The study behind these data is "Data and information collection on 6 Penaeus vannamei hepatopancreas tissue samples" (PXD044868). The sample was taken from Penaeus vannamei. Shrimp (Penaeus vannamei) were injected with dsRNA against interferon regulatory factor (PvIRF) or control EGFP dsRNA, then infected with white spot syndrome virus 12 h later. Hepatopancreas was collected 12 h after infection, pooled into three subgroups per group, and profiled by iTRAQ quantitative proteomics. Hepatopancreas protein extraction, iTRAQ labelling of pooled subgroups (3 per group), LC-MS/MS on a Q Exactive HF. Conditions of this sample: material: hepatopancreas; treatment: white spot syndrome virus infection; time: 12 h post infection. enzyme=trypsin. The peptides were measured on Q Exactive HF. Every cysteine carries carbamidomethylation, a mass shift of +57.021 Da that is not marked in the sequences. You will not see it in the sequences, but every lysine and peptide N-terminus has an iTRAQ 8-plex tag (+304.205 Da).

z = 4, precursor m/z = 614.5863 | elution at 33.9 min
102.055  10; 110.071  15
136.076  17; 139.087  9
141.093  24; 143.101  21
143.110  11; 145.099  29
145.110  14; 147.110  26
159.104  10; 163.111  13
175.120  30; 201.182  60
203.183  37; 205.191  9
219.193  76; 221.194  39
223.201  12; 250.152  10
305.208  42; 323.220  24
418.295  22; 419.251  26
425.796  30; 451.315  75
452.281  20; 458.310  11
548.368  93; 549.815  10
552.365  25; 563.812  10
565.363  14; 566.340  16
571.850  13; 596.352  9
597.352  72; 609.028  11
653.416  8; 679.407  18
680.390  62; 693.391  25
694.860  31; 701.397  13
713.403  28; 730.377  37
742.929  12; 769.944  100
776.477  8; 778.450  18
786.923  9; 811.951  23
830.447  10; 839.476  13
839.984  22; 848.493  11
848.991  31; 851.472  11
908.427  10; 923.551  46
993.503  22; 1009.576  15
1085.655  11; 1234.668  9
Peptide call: ISELNQHFDALETTTK
Probability correct: 0.90
Runners-up: -
Formula: C94[13C]14H175N27[15N]2O35 | Monoisotopic mass: 2454.3216 Da | Precursor mass error: -2.2 ppm | Protein: Spectrin beta chain (C7M84_024728, A0A423U089) | Position in protein: 1354-1369 | Organism: Penaeus vannamei | Observed mass: 2454.316 Da | Order not fixed by the main ion series: S2-H7, F8-D9, E12-T13
Marked peaks:
mz,ion
451.315,y1
730.377,b10^2+
694.860,b9^2+
552.365,y2
418.295,b1
110.071,immonium H
102.055,immonium E
563.812,b7^2+
786.923,b11^2+
653.416,y3